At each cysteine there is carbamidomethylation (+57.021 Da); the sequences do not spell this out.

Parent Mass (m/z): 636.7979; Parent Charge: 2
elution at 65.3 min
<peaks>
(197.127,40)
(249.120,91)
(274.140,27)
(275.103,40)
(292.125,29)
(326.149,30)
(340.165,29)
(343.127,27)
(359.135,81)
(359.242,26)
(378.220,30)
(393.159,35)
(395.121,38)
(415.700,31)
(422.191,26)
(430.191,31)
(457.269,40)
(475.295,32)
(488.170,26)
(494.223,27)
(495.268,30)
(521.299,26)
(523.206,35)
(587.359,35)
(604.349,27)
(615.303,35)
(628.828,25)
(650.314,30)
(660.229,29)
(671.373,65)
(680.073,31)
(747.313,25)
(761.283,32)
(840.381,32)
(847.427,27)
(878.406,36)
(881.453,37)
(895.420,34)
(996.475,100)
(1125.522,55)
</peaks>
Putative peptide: FEDGWYQISK, 90%
Modifications: none; Chemical formula: C60H81N13O18; Theoretical neutral mass: 1271.5823 Da; Precursor error: -0.8 ppm; Share of listed intensity explained: 29%; Backbone bonds with an ion: 4 of 9; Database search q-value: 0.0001; Protein: Conserved oligomeric Golgi complex subunit 5 (cog5, O42962); Location: 285-294; Protein's organism: Schizosaccharomyces pombe; Observed mass: 1271.581 Da
Fragment matches: y4 475.295; y7 881.453; y8 996.475; y9 1125.522; y4-H2O 457.269; a2 249.120; int DGW 359.135

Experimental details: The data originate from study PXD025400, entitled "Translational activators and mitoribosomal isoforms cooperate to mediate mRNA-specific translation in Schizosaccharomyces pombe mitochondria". This sample is of Schizosaccharomyces pombe 927 origin. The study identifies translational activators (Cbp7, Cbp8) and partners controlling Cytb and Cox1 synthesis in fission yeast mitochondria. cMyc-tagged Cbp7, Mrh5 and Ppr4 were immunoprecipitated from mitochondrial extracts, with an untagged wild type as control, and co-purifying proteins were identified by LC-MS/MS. Sample conditions: material: mitochondria; extract: anti-cMyc immunoprecipitate. Digestion of the proteins employed trypsin. Data were collected on timsTOF Pro.